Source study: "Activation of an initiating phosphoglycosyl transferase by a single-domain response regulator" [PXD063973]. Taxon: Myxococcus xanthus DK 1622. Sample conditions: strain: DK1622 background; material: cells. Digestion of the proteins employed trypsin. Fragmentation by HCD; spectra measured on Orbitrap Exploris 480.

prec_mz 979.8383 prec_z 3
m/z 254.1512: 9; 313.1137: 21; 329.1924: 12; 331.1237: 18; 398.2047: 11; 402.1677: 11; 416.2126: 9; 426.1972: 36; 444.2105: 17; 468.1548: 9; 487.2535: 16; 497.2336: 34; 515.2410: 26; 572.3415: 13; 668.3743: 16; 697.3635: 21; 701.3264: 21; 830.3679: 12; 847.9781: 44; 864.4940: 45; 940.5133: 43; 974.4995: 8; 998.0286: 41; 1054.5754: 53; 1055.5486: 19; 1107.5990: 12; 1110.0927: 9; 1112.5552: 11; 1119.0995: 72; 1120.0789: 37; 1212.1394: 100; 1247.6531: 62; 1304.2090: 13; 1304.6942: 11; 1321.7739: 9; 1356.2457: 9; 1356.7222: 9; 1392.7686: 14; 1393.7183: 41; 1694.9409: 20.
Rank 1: N[+0.9840]GGTLAWELDGQPYLTLKDPVPLEGPR
Confidence in the match: 0.90
Monoisotopic mass: 2936.4920 Da; Backbone bonds with an ion: 12 of 26; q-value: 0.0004; Protein match: Farnesoic acid O-methyl transferase domain-containing protein (MXAN_5867, Q1D019); Neutral mass: 2936.493 Da; Order not fixed by the main ion series: N1-T4, G11-Q12, P13-L17, K18-D19, P20-V21, P22-E24, G25-R27
Marked peaks: y21^2 (1212.1394) | y20^2 (1119.0995) | y22^2 (1247.6531) | y19^2 (1054.5754) | y8 (864.4940) | y15^2 (847.9781) | y17^2 (940.5133) | y18^2 (998.0286) | b5-H2O (426.1972) | b6-H2O (497.2336) | b6 (515.2410) | b7 (701.3264) | b4-H2O (313.1137) | y15 (1694.9409) | b4 (331.1237) | b5 (444.2105) | y6 (668.3743) | a6 (487.2535) | y23^2 (1304.2090) | b8 (830.3679) | y10 (1107.5990) | y3 (329.1924) | a5 (416.2126) | y20-H2O^2 (1110.0927)